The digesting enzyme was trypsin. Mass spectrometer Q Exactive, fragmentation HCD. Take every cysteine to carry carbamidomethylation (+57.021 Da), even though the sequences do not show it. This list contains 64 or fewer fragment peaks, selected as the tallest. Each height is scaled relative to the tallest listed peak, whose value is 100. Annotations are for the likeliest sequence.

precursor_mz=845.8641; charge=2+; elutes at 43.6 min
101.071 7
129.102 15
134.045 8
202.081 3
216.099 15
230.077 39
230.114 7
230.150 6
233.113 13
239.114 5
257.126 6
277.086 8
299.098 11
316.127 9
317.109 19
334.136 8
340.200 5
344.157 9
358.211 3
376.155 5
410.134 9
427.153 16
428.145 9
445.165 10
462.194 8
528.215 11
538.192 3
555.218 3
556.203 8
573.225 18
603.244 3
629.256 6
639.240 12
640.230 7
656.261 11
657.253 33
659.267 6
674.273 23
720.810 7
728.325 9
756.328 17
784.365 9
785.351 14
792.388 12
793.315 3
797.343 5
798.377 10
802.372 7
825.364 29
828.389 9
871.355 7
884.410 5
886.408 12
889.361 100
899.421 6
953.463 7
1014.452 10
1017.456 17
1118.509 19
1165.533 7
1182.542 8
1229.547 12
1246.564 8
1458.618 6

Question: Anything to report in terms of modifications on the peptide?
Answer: Modified: yes (oxidation on M12).

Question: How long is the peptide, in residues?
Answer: 15 residues long.

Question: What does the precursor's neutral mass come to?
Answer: A neutral mass of 1689.714 Da follows from (m/z − 1.00728) × 2.

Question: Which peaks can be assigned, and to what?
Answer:
134.045  y1
233.113  y2
889.361  y8
1017.456  y9
1118.509  y10
1246.564  y11
230.077  b2
317.109  b3
445.165  b4
573.225  b5
674.273  b6
802.372  b7
899.421  b8
1182.542  b11
1458.618  b13
825.364  y8-CH4SO
871.355  y8-H2O
953.463  y9-CH4SO
1229.547  y11-NH3
299.098  b3-H2O
427.153  b4-H2O
428.145  b4-NH3
555.218  b5-H2O
556.203  b5-NH3
656.261  b6-H2O
657.253  b6-NH3
784.365  b7-H2O
720.810  b13-H2O^2
202.081  a2
216.099  SQ internal
230.114  QT internal
230.150  TK internal
257.126  QQ internal
277.086  EM[+15.9949] internal
340.200  QTK-H2O internal
344.157  SQQ internal
358.211  QTK internal
376.155  M[+15.9949]EV internal
528.215  PPGEM[+15.9949] internal
659.267  PGEM[+15.9949]EV internal
101.071  imm Q

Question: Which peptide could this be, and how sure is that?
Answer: DNSQQTKPPGEM[+15.9949]EVD
Reliability: 0.99